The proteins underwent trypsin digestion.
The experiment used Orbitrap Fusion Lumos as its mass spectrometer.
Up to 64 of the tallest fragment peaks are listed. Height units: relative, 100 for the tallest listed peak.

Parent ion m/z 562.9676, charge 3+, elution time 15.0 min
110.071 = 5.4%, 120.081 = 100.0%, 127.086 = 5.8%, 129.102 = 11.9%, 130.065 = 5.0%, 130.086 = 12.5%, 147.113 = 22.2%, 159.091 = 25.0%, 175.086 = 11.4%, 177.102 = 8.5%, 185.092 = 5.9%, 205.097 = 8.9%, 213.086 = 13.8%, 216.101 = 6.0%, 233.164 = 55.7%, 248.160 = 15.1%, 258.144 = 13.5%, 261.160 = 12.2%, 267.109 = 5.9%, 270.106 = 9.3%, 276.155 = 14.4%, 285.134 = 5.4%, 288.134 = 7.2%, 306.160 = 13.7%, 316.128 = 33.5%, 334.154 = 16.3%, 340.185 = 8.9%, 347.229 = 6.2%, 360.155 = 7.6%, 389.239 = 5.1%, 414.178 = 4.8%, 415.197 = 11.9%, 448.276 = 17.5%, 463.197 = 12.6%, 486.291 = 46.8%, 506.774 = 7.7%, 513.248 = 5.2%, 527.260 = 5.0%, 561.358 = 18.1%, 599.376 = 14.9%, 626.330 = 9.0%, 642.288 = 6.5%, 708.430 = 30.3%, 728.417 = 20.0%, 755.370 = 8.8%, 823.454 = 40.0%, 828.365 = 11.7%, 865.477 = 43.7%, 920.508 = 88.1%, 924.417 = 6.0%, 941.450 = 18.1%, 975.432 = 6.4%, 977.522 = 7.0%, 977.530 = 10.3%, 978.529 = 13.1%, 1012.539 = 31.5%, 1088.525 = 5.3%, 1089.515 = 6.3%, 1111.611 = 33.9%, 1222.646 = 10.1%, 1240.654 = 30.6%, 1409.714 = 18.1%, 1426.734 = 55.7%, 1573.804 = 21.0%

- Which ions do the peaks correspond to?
    147.11 y1 +K
  276.16 y2 +E
  389.24 y3 +L
  486.29 y4 +P
  599.38 y5 +L
  728.42 y6 +E
  865.48 y7 +H
  1012.54 y8 +F
  506.77 y8^2
  1111.61 y9 +V
  1240.65 y10 +E
  1426.73 y11 +W
  1573.80 y12 +F
  261.16 b2 +IF
  1088.53 b8
  129.10 y1-H2O
  130.09 y1-NH3
  258.14 y2-H2O
  1222.65 y10-H2O
  1409.71 y11-NH3
  233.16 a2
  267.11 HE internal
  285.13 FH internal
  288.13 WE-CO internal
  306.16 FW-CO internal
  316.13 WE internal
  334.15 FW internal
  340.19 ELP internal
  414.18 FHE internal
  415.20 WEV internal
  463.20 FWE internal
  513.25 EVFH internal
  527.26 FHEL internal
  110.07 imm H
  120.08 imm F
  159.09 imm W

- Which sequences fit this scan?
  1. IFWEVFHELPLEK 0.99

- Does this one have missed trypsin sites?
  None present.

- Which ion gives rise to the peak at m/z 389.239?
  The peak at m/z 389.239 is assigned to y3, which represents the last 3 residues (LEK), charge 1+.

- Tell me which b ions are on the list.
  b2 and b8.